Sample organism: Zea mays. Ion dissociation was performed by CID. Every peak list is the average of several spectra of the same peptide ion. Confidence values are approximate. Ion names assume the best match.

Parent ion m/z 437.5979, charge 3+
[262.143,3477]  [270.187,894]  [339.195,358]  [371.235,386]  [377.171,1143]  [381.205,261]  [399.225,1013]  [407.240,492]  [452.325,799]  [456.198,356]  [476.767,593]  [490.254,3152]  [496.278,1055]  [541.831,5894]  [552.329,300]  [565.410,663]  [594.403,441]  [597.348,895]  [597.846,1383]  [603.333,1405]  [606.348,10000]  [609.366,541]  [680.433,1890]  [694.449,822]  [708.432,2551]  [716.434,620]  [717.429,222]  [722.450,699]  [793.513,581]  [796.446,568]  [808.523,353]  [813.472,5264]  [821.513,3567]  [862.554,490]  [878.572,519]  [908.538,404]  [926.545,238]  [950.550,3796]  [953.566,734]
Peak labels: {"262.143": "y2 +SR", "377.171": "y3 +D", "490.254": "y4 +L", "603.333": "y5 +L", "813.472": "y7 +PL", "407.240": "y7²⁺", "541.831": "y9²⁺ +LR", "606.348": "y10²⁺ +E", "708.432": "b6", "821.513": "b7 +L", "796.446": "y7-NH3", "597.348": "y10-H2O²⁺", "680.433": "a6", "793.513": "a7", "270.187": "LR internal", "399.225": "ELR internal", "496.278": "ELRP internal", "552.329": "PLLLD internal"}
Proposed sequence: VELRPLLLDSR, 0.99
PTMs: none
Molecular formula: C58H103N17O17
Explained intensity: 75%
Backbone bonds with an ion: 7 of 10
Residues whose order the peaks leave open: L3-R4, P5-L6, S10-R11